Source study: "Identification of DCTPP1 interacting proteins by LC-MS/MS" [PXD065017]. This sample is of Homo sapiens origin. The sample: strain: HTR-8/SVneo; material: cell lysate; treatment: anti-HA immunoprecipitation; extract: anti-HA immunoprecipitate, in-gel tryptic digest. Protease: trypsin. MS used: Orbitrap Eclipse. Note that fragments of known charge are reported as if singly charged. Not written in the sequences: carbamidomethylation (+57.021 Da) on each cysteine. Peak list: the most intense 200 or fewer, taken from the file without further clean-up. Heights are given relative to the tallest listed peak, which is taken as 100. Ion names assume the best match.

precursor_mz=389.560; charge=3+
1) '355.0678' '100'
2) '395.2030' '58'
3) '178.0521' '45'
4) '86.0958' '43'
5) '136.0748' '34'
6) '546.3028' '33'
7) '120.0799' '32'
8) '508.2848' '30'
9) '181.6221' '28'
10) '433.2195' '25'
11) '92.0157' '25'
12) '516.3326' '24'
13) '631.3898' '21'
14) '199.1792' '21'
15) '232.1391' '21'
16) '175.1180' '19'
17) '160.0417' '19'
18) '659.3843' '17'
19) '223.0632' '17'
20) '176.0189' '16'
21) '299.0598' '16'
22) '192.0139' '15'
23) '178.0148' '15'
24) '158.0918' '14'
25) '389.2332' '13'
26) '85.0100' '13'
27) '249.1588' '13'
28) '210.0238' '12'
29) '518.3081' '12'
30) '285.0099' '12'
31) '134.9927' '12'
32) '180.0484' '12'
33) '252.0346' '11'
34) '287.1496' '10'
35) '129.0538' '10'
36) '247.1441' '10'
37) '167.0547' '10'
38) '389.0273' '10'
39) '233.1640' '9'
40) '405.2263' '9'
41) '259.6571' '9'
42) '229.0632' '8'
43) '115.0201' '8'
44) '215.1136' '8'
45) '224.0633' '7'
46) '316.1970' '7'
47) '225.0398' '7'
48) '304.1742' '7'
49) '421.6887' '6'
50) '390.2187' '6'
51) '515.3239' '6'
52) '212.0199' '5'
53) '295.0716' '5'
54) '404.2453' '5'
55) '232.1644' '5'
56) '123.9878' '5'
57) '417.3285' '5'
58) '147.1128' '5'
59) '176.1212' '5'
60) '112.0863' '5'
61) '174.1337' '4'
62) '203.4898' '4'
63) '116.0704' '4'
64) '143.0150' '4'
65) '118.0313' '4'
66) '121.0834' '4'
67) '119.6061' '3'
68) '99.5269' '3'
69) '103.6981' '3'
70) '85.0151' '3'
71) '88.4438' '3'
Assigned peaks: 175.1180 [y1 +R]; 232.1391 [y2 +G]; 395.2030 [y3 +Y]; 508.2848 [y4 +L]; 304.1742 [b2 +FR]; 433.2195 [b3 +E]; 546.3028 [b4 +L]; 659.3843 [b5 +L]; 158.0918 [y1-NH3]; 215.1136 [y2-NH3]; 287.1496 [b2-NH3]; 405.2263 [a3]; 518.3081 [a4]; 631.3898 [a5]; 86.0958 [imm(L/I)]; 112.0863 [imm(R-NH3)]; 120.0799 [imm(F)]; 136.0748 [imm(Y)]; 121.0834 [imm(F) 13C]; 176.1212 [y1 13C]
Top hit: FRELLLYGR
P(correct): 0.99
Modifications: none; Chemical formula: C55H87N15O13; Protein's organism: Homo sapiens